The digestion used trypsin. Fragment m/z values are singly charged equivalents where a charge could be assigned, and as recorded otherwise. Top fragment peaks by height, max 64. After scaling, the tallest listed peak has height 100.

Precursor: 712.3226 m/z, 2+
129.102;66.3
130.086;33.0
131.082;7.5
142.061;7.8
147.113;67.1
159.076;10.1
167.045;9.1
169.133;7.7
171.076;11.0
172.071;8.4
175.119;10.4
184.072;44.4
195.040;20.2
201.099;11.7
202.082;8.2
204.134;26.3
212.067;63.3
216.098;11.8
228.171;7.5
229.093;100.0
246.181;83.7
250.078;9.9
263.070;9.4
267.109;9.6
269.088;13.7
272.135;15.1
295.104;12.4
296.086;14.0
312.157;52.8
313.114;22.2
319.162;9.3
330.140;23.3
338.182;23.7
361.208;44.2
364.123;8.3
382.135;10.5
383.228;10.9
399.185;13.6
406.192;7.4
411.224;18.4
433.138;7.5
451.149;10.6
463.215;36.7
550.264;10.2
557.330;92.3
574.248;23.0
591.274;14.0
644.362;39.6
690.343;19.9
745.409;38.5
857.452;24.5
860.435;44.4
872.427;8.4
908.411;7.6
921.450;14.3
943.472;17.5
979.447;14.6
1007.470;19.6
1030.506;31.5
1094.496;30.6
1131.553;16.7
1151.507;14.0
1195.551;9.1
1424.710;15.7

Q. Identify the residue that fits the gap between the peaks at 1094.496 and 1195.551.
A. The spacing comes out at 101.055. That corresponds to threonine (T), residue mass 101.048.

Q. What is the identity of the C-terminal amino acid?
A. Lysine, K.

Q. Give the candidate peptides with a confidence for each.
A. NNTSM(ox)DTSPVDVK
Conf.: confident

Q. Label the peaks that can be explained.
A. 147.113 is y1 +K, 246.181 is y2 +V, 361.208 is y3 +D, 557.330 is y5 +PV, 644.362 is y6 +S, 745.409 is y7 +T, 860.435 is y8 +D, 1007.470 is y9 +M(ox), 1094.496 is y10 +S, 1195.551 is y11 +T, 229.093 is b2 +NN, 330.140 is b3 +T, 129.102 is y1-H2O, 130.086 is y1-NH3, 228.171 is y2-H2O, 943.472 is y9-CH4SO, 1030.506 is y10-CH4SO, 1131.553 is y11-CH4SO, 212.067 is b2-NH3, 313.114 is b3-NH3, 201.099 is a2, 216.098 is NT internal, 263.070 is M(ox)D internal, 312.157 is PVD internal, 399.185 is SPVD internal, 411.224 is PVDV internal, 451.149 is TSM(ox)D internal

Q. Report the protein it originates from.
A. Aprataxin and PNK-like factor isoform X1 (LOC118272917, A0A9R0D9T6, Spodoptera frugiperda), residues 172 to 184 (other genes whose proteins hold it: 1).

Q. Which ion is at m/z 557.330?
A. The peak at m/z 557.330 is assigned to y5, which represents the last 5 residues (PVDVK), charge 1+.

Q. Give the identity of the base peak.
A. The peak at m/z 229.093 comes from b2, that is, the first 2 residues (NN), charge 1+.

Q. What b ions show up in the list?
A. b2 and b3.